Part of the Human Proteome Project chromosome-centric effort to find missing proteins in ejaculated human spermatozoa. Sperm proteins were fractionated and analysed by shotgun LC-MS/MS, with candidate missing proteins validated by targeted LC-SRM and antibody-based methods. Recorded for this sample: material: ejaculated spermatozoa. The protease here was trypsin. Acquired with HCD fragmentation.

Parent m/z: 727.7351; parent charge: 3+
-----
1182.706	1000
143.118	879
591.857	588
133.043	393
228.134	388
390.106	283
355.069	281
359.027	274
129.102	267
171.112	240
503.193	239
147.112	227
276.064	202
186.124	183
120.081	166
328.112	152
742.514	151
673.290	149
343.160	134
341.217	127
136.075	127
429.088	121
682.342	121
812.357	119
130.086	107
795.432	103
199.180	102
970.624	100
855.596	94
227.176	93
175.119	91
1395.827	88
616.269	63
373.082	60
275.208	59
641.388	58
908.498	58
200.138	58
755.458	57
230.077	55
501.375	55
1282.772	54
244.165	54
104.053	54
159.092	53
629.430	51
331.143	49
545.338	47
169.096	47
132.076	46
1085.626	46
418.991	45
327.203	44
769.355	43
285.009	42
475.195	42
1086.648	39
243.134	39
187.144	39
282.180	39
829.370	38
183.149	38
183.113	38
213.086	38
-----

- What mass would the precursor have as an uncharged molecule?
  2180.183 Da, calculated as (m/z − 1.00728) × 3.

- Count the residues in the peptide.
  Its length is 19 residues.

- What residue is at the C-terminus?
  Lysine [K].

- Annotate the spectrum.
  1182.706 (y10), 143.118 (a2), 591.857 (y10++), 133.043 (imm C(cam)), 228.134 (internal NL), 390.106 (internal C[Carbamidomethyl]DN), 129.102 (y1-H2O), 171.112 (b2), 503.193 (internal C[Carbamidomethyl]DNL), 147.112 (y1), 276.064 (internal C[Carbamidomethyl]D), 328.112 (internal PDD), 742.514 (y6), 673.290 (b6), 343.160 (internal DNL), 341.217 (internal NLL), 682.342 (internal PDDILQ), 130.086 (y1-NH3), 199.180 (internal LL-CO), 970.624 (y8), 855.596 (y7), 227.176 (internal LL), 1395.827 (y12), 275.208 (y2), 641.388 (y11++), 200.138 (internal NL-CO), 230.077 (internal DN), 501.375 (y4), 629.430 (y5), 331.143 (b3), 327.203 (internal LNV), 769.355 (b7-NH3), 213.086 (internal PD)

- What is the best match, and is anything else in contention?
  AVC[Carbamidomethyl]DNLLNVPDDILQLLKK, firm, 99%

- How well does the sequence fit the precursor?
  The calculated value is m/z 727.7364, and the resulting error is -1.8 ppm.

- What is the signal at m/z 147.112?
  Assignment for m/z 147.112: y1, i.e. the last residue (K), charge 1+.

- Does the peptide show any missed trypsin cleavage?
  1: after K18.

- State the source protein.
  Dipeptidase 3 (DPEP3, Q9H4B8), residues 295 to 313.